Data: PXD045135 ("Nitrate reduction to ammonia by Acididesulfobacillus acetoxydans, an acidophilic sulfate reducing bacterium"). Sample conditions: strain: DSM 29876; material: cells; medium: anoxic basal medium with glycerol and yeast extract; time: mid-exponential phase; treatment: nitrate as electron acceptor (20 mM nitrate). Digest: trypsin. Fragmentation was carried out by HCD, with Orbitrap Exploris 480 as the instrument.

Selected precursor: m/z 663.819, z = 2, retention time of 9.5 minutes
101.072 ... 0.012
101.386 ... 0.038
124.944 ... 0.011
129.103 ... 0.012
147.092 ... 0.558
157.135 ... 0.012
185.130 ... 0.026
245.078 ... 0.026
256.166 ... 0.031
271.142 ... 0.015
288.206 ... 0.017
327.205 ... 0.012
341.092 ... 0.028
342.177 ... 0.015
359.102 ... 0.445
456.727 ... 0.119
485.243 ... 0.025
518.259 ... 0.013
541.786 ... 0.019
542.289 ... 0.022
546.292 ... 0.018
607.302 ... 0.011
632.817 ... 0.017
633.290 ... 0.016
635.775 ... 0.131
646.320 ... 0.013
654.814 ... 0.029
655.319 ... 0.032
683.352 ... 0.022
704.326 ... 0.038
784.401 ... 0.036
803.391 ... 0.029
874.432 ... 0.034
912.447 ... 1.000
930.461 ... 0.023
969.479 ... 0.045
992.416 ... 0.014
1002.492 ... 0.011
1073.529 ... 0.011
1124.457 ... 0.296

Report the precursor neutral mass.
In daltons, 1325.623, from (m/z − 1.00728) × 2.

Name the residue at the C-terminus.
Arginine, R.

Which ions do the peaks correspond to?
101.072 -> immonium Q, 245.078 -> b2, 288.206 -> y2, 342.177 -> y5++, 456.727 -> y7++, 485.243 -> y8++, 541.786 -> y9++, 542.289 -> y9++ 13C, 546.292 -> y4, 654.814 -> precursor-H2O++, 655.319 -> precursor-H2O++ 13C, 683.352 -> y5, 784.401 -> y6, 912.447 -> y7, 969.479 -> y8

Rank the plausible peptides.
EDIGQTHEELR
Probability: 99%

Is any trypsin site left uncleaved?
Missed sites: 0.

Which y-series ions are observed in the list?
y2, y4, y5, y6, y7, y8 and y9.